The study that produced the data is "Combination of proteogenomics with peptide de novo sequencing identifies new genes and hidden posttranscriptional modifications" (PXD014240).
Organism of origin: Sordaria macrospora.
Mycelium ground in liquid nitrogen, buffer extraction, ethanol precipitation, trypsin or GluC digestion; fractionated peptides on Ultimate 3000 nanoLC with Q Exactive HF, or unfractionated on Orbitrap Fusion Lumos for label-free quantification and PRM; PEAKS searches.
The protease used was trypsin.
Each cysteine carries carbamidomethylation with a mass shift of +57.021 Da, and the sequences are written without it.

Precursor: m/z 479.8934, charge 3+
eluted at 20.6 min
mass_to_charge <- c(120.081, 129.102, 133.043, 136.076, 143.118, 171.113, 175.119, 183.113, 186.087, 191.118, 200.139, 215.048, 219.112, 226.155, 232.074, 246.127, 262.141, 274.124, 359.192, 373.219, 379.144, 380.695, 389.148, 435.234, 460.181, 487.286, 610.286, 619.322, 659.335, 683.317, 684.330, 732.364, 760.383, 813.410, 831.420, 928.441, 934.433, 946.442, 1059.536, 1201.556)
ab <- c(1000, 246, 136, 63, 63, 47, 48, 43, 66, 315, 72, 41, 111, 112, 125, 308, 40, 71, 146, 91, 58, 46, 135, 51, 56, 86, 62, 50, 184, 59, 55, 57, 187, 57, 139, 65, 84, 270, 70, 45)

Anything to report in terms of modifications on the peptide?
No, there is none to report.

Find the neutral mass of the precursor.
1436.658 Da, calculated as (m/z − 1.00728) × 3.

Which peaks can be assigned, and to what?
y2 +KD at 262.141, y3 +P at 359.192, y4 +K at 487.286, y6 +GD at 659.335, y7 +T at 760.383, y7^2 at 380.695, y8 +A at 831.420, y9 +D at 946.442, y10 +L at 1059.536, y11^2 +C at 610.286, b2 +FA at 219.112, b3 +C at 379.144, y8-H2O at 813.410, y9-H2O at 928.441, y11-H2O at 1201.556, a2 at 191.118, internal-KP at 226.155, internal-AC at 232.074, internal-CL-CO at 246.127, internal-CL at 274.124, internal-CLD at 389.148, Imm-F at 120.081, Imm-C(cam) at 133.043

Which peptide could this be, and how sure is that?
  FACLDATGDKPKD (very high, 99%)